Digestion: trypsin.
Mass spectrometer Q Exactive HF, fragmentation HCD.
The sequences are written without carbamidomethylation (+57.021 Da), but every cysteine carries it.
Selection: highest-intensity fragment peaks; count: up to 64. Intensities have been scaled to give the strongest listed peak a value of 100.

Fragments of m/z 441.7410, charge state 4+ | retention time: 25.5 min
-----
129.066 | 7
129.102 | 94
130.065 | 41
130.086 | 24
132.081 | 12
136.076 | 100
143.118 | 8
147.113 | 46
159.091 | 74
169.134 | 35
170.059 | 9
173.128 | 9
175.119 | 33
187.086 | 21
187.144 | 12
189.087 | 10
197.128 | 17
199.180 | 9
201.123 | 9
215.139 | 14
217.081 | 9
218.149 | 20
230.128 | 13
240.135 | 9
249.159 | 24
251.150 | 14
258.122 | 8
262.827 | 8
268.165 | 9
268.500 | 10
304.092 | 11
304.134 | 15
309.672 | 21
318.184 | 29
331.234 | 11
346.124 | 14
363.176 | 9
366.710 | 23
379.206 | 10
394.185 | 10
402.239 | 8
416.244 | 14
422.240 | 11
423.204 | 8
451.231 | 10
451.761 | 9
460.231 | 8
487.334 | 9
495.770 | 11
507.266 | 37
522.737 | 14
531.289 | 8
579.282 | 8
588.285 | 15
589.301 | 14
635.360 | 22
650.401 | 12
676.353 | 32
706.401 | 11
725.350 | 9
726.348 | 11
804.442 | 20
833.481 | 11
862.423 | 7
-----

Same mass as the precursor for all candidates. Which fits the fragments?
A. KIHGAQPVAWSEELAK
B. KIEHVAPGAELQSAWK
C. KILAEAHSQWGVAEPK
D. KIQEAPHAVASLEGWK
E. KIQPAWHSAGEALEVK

Which one? A, KIHGAQPVAWSEELAK. Count of matched b and y ions: 10 for A, 2 for B, 1 for C, 2 for D and 1 for E.

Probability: 0.99
Explained peaks: 129.102 [y1-H2O], 130.086 [y1-NH3], 147.113 [y1], 159.091 [immonium W], 201.123 [y2-NH3], 218.149 [y2], 268.165 [int PVA], 309.672 [b6-NH3(2+)], 318.184 [b6(2+)], 331.234 [y3], 346.124 [int SEE], 366.710 [b7(2+)], 379.206 [int IHGA], 394.185 [int HGAQ], 416.244 [b8(2+)], 423.204 [y7-NH3(2+)], 451.761 [b9(2+)], 635.360 [b6], 676.353 [y6], 862.423 [y7]